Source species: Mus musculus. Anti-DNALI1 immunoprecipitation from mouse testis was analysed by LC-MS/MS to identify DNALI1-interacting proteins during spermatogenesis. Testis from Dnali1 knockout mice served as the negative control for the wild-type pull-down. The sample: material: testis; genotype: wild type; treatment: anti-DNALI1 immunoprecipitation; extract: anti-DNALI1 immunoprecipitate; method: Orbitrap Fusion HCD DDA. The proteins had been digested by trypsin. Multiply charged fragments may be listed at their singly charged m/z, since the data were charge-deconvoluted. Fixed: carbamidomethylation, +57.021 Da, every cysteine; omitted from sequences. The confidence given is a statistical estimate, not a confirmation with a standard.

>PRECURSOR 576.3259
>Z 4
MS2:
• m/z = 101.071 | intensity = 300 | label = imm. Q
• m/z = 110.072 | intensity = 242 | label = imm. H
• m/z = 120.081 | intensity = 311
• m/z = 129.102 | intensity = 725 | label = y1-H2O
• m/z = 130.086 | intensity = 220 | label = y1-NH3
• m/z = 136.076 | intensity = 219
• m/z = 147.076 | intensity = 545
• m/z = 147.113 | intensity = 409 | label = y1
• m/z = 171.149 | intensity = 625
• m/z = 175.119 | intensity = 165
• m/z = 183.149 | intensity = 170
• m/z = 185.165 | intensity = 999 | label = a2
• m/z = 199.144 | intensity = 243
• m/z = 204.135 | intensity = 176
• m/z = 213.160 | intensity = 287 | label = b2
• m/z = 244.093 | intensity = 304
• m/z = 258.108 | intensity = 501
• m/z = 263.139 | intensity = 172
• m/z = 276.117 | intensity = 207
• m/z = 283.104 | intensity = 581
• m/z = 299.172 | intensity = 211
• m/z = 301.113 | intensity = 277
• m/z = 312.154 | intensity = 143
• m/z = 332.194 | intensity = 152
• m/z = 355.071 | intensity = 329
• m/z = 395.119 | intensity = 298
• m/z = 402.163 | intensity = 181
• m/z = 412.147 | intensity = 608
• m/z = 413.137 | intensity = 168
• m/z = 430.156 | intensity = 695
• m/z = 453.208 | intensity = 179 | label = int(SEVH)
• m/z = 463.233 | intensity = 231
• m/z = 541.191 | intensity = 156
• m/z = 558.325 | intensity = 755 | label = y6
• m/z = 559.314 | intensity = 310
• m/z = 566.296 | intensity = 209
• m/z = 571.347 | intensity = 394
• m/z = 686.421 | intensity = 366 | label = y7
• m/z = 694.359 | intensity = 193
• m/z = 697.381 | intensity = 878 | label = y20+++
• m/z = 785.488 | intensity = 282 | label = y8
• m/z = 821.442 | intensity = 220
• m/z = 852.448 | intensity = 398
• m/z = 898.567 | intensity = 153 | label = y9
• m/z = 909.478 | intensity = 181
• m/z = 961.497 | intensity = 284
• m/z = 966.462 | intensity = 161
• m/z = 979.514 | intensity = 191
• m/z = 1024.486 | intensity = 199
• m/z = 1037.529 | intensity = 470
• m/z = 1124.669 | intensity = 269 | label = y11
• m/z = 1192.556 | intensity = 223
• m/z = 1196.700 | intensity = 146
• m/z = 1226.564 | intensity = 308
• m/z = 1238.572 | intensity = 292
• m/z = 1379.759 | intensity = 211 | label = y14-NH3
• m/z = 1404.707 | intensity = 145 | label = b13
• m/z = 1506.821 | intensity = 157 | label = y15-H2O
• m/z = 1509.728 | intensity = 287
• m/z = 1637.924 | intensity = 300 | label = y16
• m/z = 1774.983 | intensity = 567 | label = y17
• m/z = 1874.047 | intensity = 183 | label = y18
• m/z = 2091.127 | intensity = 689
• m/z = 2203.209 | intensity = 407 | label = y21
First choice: VLSEVHLQQSGPELVKPGASVK - 0.99
Modified residues: none | Elemental formula: C102H172N28O32 | Precursor mass error: +2.3 ppm | Bonds covered: 11 of 21 | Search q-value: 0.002 | Protein: Anti-H5N1 hemagglutinin monoclonal anitbody H5M9 heavy chain (U5LP42) | Protein positions: 17-38 | Organism: Mus musculus | Cleavage: one end was not made by the enzyme | Order not fixed by the main ion series: S3-E4, L7-G11, P12-E13, P17-V21